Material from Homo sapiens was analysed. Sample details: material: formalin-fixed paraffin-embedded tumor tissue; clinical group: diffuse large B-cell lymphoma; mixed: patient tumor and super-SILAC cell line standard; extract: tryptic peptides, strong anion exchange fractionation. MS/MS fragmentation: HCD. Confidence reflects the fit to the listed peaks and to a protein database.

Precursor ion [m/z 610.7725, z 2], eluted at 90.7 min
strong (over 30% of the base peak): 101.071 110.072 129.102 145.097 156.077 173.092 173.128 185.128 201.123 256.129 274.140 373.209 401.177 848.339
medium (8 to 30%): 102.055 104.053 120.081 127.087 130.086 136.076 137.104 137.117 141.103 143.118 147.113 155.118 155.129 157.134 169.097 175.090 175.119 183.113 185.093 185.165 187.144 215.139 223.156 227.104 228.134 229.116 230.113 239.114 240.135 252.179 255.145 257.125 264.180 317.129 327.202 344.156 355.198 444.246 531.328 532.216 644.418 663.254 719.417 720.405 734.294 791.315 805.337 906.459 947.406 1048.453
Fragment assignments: y9+ (848.339); b3-H2O+ (256.129); int TV-CO (173.128); b2+ (173.092); y1+ (156.077); a2+ (145.097); immonium H (110.072); b3+ (274.140); y4+ (401.177); b4+ (373.209); int TV (201.123); y2+ (257.125); y5+ (532.216); y6+ (663.254); y10+ (947.406); b4-H2O+ (355.198); y8+ (791.315); int TV-H2O (183.113); y7+ (734.294); y2-H2O+ (239.114); int GGAM (317.129); y3+ (344.156); immonium M (104.053); y11+ (1048.453)
Top hit: TATVGGAMMGSTH
Estimated confidence: 0.99
Modified residues: none; Molecular formula: C48H81N15O18S2; Error: -1.7 ppm; Backbone bonds with an ion: 11 of 12; Protein match: Splicing factor 3B subunit 2 (SF3B2, Q13435); Position in protein: 792-804; Organism: Homo sapiens; Measured neutral mass: 1219.530 Da